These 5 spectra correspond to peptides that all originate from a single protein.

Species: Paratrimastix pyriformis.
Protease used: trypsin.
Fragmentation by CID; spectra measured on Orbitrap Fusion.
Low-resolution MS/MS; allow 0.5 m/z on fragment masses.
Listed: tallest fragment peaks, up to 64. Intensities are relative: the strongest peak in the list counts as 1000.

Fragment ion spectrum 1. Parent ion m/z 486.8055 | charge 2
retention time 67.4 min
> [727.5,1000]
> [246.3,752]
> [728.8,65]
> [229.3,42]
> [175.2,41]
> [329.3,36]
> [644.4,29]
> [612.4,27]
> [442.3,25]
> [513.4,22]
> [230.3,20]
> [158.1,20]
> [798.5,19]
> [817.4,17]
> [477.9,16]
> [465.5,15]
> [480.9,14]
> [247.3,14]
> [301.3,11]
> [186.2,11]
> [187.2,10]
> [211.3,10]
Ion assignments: 175.2 is y1+ | 246.3 is y2+ | 644.4 is y6+ | 329.3 is b1+ | 513.4 is b3+ | 612.4 is b4+ | 727.5 is b5+ | 798.5 is b6+ | 229.3 is y2-NH3+ | 301.3 is a1+
Interpretation: [TMT6plex]-VIAVDAR (prob. 99%)

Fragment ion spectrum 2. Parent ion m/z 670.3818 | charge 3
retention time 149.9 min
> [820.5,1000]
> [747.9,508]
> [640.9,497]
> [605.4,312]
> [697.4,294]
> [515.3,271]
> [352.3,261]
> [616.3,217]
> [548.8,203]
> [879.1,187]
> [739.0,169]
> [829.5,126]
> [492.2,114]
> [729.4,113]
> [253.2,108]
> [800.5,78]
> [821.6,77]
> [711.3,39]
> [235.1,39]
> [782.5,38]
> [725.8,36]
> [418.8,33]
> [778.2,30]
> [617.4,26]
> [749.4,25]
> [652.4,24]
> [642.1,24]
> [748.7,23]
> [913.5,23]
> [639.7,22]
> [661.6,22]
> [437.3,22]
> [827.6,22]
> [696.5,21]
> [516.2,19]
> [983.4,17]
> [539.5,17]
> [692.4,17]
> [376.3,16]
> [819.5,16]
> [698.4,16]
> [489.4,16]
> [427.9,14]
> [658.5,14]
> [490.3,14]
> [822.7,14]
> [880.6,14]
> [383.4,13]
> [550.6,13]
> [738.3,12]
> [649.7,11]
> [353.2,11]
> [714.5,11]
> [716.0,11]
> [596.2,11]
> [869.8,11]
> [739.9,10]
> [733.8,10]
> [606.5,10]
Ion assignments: 253.2 is y2+ | 352.3 is y3+ | 515.3 is y4+ | 616.3 is y5+ | 729.4 is y6+ | 800.5 is y7+ | 913.5 is y8+ | 696.5 is b5+ | 492.2 is b8++ | 548.8 is b9++ | 605.4 is b10++ | 640.9 is b11++ | 697.4 is b12++ | 747.9 is b13++ | 829.5 is b14++ | 879.1 is b15++ | 235.1 is y2-H2O+ | 711.3 is y6-H2O+ | 782.5 is y7-H2O+ | 739.0 is b13-H2O++ | 820.5 is b14-H2O++ | 353.2 is y3+ 13C | 516.2 is y4+ 13C | 617.4 is y5+ 13C
Interpretation: [TMT6plex]-APVQASAELLALTYVPH (prob. 99%)

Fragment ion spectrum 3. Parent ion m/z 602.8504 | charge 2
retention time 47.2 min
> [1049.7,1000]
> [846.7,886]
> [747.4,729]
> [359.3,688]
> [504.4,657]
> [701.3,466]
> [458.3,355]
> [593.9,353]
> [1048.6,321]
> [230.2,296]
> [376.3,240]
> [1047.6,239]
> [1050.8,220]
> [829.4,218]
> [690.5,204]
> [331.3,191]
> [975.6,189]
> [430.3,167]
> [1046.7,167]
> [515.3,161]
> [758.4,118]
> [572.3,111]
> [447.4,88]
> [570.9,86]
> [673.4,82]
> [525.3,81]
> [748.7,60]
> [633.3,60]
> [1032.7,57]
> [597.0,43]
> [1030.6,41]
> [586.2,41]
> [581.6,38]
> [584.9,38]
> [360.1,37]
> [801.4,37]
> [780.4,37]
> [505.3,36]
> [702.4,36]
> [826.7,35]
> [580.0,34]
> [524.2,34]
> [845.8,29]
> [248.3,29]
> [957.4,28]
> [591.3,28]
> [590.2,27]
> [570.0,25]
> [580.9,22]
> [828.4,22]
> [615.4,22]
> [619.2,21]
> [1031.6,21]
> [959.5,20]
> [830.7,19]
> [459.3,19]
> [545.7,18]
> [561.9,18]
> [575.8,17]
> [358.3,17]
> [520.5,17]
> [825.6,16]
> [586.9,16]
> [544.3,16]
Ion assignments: 376.3 is y1+ | 447.4 is y2+ | 504.4 is y3+ | 633.3 is y4+ | 690.5 is y5+ | 747.4 is y6+ | 846.7 is y7+ | 359.3 is b1+ | 458.3 is b2+ | 515.3 is b3+ | 572.3 is b4+ | 701.3 is b5+ | 758.4 is b6+ | 829.4 is b7+ | 358.3 is y1-H2O+ | 615.4 is y4-H2O+ | 331.3 is a1+ | 430.3 is a2+ or y2-NH3+ | 673.4 is y5-NH3+ or a5+ | 593.9 is p-H2O++ | 459.3 is b2+ 13C | 505.3 is y3+ 13C | 702.4 is b5+ 13C
Interpretation: [TMT6plex]-EVGGEGAK[TMT6plex] (prob. 99%)

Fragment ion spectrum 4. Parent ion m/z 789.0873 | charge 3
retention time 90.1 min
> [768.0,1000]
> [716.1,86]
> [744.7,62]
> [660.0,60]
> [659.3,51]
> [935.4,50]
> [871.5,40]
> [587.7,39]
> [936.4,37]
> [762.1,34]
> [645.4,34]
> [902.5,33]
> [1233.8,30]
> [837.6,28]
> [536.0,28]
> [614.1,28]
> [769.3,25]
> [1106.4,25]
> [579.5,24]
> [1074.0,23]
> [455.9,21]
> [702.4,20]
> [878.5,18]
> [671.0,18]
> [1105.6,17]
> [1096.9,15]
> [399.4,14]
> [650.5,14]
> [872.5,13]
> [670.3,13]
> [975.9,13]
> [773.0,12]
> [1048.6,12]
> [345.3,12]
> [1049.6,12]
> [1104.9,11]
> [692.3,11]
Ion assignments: 878.5 is y8+ | 935.4 is y9+ | 1048.6 is y10+ | 587.7 is b1+ | 455.9 is b4++ | 536.0 is b5++ | 579.5 is b6++ | 716.1 is b8++ | 744.7 is b9++ | 837.6 is b11++ | 936.4 is y9+ 13C
Interpretation: [TMT6plex]-K[TMT6plex]PILC[Carbamidomethyl]SC[Carbamidomethyl]IGGEEM[Oxidation]LGAR (prob. 99%)

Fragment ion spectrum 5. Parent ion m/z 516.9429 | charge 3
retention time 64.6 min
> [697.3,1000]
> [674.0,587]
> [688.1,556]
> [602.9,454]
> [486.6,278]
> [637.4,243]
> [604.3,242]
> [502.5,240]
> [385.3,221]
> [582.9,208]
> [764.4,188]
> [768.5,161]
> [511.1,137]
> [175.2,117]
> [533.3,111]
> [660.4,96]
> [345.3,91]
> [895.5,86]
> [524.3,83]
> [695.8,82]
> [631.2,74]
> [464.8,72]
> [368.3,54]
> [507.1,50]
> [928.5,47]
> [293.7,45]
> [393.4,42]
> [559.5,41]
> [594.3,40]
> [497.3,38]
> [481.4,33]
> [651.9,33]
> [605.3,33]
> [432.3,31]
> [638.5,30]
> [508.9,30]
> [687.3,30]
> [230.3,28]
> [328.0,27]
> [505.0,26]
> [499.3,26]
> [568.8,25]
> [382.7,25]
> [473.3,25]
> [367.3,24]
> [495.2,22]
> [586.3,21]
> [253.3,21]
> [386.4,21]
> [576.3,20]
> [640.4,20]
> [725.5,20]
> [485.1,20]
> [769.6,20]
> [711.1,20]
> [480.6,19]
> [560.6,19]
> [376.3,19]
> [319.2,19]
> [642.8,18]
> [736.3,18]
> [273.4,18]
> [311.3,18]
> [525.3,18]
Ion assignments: 175.2 is y1+ | 385.3 is y3+ | 328.0 is y5++ | 393.4 is y6++ | 473.3 is y7++ | 508.9 is y8++ | 559.5 is y9++ | 602.9 is y10++ | 345.3 is b1+ | 432.3 is b2+ | 533.3 is b3+ | 604.3 is b4+ | 764.4 is b5+ | 382.7 is b5++ | 895.5 is b6+ | 582.9 is b8++ | 688.1 is b10++ | 368.3 is y3-NH3+ | 524.3 is y4-NH3+ | 637.4 is y5-NH3+ | 768.5 is y6-NH3+ | 928.5 is y7-NH3+ | 586.3 is b4-H2O+ | 511.1 is p-H2O+++ | 386.4 is y3+ 13C | 525.3 is y4-NH3+ 13C | 605.3 is b4+ 13C | 638.5 is y5-NH3+ 13C | 769.6 is y6-NH3+ 13C
Interpretation: [TMT6plex]-DSTAC[Carbamidomethyl]MIRPIR (prob. 99%)

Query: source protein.
Acetyl-CoA synthetase (PAPYR_6378, A0ABQ8UIG0).

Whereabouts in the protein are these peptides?
EVGGEGAK (105-112), KPILCSCIGGEEMLGAR (408-424), VIAVDAR (697-703), DSTACMIRPIR (736-746), APVQASAELLALTYVPH (885-901).

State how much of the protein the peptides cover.
They cover 7% of the protein, 60 of its 901 residues.